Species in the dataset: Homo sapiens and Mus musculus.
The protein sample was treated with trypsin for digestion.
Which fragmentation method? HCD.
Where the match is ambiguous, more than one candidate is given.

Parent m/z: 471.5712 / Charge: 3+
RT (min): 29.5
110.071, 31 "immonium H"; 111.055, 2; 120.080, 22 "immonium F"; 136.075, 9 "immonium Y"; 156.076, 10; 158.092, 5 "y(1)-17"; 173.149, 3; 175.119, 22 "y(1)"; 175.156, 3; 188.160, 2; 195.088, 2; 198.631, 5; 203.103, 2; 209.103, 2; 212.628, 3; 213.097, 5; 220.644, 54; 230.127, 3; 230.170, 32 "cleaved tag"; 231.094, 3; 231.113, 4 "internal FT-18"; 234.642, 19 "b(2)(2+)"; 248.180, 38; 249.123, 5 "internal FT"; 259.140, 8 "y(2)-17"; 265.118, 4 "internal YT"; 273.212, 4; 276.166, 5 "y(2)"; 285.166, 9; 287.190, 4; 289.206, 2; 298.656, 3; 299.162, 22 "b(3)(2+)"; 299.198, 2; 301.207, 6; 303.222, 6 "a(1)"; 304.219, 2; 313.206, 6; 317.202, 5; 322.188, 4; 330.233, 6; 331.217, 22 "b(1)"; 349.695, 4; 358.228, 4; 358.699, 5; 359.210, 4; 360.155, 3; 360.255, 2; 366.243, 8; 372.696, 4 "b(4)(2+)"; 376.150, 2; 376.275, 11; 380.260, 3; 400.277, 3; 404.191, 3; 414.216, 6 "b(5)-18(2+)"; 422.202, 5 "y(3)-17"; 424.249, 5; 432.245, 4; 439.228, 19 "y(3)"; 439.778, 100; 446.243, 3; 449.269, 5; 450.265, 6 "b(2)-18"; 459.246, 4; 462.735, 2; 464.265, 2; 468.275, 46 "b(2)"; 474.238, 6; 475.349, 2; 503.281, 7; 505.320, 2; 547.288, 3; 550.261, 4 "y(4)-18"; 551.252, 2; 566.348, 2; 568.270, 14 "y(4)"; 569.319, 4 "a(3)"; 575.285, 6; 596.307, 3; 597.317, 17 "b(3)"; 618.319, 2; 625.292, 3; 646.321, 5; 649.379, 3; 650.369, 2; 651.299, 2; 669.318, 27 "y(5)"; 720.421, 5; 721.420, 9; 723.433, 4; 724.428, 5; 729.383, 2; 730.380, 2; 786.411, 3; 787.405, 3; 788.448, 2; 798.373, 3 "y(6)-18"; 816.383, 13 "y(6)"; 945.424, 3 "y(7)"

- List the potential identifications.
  {"[TMT6plex]-THEFTEYTR": "confident"}